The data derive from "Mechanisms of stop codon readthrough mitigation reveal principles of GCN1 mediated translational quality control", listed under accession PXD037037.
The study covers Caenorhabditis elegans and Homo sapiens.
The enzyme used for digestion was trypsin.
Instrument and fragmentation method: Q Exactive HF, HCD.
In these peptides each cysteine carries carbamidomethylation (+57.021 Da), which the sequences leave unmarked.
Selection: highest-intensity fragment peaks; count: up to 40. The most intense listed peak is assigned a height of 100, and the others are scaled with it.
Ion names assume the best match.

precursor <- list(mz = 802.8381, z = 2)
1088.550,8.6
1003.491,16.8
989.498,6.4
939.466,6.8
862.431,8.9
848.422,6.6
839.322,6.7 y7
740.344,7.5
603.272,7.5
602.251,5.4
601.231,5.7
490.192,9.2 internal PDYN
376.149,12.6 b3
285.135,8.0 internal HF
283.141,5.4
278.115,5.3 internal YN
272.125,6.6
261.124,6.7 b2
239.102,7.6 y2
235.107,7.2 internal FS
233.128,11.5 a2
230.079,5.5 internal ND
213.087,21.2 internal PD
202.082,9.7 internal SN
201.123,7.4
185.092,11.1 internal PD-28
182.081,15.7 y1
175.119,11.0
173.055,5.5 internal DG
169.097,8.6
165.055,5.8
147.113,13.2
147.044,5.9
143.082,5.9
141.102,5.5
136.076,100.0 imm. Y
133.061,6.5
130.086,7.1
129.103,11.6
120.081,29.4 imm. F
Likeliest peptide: YPDYNIHFSNDGY, probability 90%
Mods: none
Formula: C74H93N17O24
Monoisotopic mass: 1603.6579 Da
Bonds covered: 5 of 12
From protein: Sex-regulated protein janus-B (phip-1, P90861)
Observed mass: 1603.662 Da